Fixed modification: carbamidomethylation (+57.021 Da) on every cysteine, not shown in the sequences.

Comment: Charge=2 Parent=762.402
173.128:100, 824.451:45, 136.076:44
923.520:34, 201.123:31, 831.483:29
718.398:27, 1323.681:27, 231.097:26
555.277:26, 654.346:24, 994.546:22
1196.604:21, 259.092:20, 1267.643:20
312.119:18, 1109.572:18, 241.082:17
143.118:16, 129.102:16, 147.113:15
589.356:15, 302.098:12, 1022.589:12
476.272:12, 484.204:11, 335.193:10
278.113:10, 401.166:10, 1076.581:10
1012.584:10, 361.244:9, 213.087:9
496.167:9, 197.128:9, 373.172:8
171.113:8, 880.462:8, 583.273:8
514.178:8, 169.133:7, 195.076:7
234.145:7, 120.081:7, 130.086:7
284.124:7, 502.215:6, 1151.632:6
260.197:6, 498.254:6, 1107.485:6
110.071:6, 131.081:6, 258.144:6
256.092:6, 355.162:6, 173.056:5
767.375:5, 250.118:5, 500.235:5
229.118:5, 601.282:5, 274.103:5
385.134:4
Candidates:
#1 TVGDEVVGIVGYTSK [confident, 99%]
Monoisotopic mass: 1522.7879 Da; Share of listed intensity explained: 56%; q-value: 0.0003; Species: Bos taurus; Order taken from the database: T1-V2, G8-I9
Fragment ions: {"129.102": "y1-H2O", "130.086": "y1-NH3", "136.076": "immonium Y", "143.118": "internal-GI-CO", "147.113": "y1", "171.113": "internal-GI", "173.056": "internal-GD", "173.128": "a2", "201.123": "b2", "229.118": "internal-EV", "234.145": "y2", "258.144": "b3", "302.098": "internal-GDE", "335.193": "y3", "355.162": "b4-H2O", "373.172": "b4", "401.166": "internal-VGDE", "484.204": "b5-H2O", "498.254": "y4", "502.215": "b5", "555.277": "y5", "583.273": "b6-H2O", "601.282": "b6", "654.346": "y6", "824.451": "y8", "923.520": "y9", "1022.589": "y10", "1151.632": "y11", "1323.681": "y13"}

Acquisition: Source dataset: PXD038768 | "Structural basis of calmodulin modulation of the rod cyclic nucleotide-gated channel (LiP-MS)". Taxonomy: Bos taurus. Recorded for this sample: material: rod outer segment membranes. enzyme=trypsin. Which instrument and fragmentation? Orbitrap Exploris 480 and HCD.